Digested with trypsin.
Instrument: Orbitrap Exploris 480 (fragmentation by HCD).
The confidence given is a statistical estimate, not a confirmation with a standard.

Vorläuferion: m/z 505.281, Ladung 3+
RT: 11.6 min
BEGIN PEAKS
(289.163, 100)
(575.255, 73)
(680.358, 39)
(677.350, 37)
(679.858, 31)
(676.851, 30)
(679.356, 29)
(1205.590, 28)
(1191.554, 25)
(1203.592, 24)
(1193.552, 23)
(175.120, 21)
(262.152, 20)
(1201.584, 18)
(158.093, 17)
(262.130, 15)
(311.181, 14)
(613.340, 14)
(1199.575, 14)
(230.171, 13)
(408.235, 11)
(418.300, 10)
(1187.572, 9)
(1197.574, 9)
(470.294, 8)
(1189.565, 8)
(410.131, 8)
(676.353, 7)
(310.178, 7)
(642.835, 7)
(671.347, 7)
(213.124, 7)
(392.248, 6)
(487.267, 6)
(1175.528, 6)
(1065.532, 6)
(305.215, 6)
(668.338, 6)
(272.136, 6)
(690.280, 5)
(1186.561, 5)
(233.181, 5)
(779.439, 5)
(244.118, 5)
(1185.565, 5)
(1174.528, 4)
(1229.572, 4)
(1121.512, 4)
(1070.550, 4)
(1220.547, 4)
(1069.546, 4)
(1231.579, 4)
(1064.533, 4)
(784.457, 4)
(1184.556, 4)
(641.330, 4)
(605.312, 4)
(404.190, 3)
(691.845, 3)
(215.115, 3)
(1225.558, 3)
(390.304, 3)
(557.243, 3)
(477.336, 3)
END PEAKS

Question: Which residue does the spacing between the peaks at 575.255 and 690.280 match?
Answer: The difference is 115.025, which corresponds to aspartate (D), residue mass 115.027.

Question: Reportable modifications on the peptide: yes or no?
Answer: Yes. To report: a TMTpro tag on the N-terminus and a TMTpro tag on K2.

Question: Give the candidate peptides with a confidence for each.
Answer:
- (+304.21)-SK(+304.21)DGGGDGGR - 99%

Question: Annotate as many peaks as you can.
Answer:
  175.120 y(1)
  289.163 y(3)
  404.190 y(4)
  575.255 y(7)
  690.280 y(8)
  392.248 b(1)
  470.294 b(3)²⁺
  613.340 b(7)²⁺
  158.093 y(1)-NH3
  215.115 y(2)-NH3
  272.136 y(3)-NH3
  557.243 y(7)-H2O
  305.215 tag ion

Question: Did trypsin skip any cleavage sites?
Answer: Yes; the enzyme missed 1, after K2.

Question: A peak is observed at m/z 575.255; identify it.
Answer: The ion y(7) accounts for m/z 575.255: the last 7 residues (GGGDGGR), charge 1+.

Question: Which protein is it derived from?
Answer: Threonine--tRNA ligase 1, cytoplasmic (Tars1, Q9D0R2), residues 34 to 43.

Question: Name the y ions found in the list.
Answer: y1, y3, y4, y7 and y8.